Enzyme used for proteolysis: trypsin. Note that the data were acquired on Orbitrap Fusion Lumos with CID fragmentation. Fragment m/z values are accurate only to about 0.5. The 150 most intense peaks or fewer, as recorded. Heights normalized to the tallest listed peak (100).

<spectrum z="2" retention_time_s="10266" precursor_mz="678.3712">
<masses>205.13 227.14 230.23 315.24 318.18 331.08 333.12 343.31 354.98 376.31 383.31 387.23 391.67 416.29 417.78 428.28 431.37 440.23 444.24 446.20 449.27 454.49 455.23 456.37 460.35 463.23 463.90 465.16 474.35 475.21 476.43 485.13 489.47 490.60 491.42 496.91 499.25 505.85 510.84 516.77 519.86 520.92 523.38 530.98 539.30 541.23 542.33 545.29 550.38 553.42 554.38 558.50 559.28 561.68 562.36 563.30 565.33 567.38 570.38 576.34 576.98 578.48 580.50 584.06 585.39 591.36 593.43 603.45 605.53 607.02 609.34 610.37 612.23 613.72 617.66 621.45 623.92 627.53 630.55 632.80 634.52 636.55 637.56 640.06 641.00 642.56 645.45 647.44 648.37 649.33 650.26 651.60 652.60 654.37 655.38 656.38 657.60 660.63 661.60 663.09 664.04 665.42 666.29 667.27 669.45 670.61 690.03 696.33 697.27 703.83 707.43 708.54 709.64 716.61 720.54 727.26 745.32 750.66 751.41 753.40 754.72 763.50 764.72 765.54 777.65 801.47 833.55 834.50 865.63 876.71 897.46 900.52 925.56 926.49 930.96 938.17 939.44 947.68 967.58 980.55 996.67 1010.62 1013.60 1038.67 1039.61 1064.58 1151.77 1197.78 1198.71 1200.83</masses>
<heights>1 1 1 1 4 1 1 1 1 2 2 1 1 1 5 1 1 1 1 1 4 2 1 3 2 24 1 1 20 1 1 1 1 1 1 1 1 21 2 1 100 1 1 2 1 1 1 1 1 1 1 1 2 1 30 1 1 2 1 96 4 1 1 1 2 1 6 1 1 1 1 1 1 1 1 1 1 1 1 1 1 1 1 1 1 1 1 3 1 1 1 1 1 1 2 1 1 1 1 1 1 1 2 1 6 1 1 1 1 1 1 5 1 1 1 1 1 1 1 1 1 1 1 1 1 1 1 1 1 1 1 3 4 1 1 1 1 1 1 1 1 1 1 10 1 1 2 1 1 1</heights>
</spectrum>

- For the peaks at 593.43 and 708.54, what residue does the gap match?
  The observed gap, 115.11, agrees with the residue mass of aspartate (D), 115.03.

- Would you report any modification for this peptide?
  Modified: yes (a TMT 6/10/11-plex tag on the N-terminus and carbamidomethylation on C6).

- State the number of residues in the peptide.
  Its length is 9 residues.

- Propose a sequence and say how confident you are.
  [+229.1629]-LIHDGC[+57.0215]LLW (very strong, 99%)

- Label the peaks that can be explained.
  318.18,y2 +LW
900.52,y7
456.37,b2 +[+229.1629]-LI
593.43,b3 +H
708.54,b4 +D
383.31,b5^2 +G
925.56,b6 +C[+57.0215]
463.23,b6^2
1038.67,b7 +L
519.86,b7^2
1151.77,b8 +L
576.34,b8^2
669.45,prec-H2O^2
709.64,b4+i
926.49,b6+i
1039.61,b7+i

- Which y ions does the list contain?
  y2 and y7.

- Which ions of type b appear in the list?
  b2, b3, b4, b5, b6, b7 and b8.